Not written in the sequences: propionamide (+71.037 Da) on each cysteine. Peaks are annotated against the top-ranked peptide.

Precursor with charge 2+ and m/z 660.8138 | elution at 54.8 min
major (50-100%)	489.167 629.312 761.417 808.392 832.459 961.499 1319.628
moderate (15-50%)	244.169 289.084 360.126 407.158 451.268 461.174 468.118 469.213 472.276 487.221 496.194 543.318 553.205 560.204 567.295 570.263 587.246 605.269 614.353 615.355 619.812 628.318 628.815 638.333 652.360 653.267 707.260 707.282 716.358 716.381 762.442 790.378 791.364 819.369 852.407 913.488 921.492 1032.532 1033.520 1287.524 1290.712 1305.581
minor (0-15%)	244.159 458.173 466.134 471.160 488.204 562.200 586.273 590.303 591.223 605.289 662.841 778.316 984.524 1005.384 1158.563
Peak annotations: 289.08 b2, 360.13 b3, 458.17 b8-NH3²⁺, 461.17 a4, 471.16 b4-H2O, 489.17 b4, 560.20 b5, 615.36 y5-NH3, 761.42 y6, 832.46 y7, 961.50 y8, 1032.53 y9
Top candidate: (ac)-MDAEAEDKTLR
Match confidence: probable, 90%
Modifications: acetylation on the N-terminus
Monoisotopic mass: 1319.6027 Da
Error: +7.8 ppm
Share of listed intensity explained: 28%
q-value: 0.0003
Protein: Suppression of tumorigenicity 18 protein (ST18, O60284)
Location: 1-11
Observed mass: 1319.613 Da

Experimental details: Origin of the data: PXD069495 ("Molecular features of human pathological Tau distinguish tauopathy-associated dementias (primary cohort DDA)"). The sample derives from Homo sapiens. Sample conditions: material: cerebral cortex; clinical group: chronic traumatic encephalopathy; extract: sarkosyl-insoluble fraction. Cleaved with trypsin. Run on timsTOF Pro.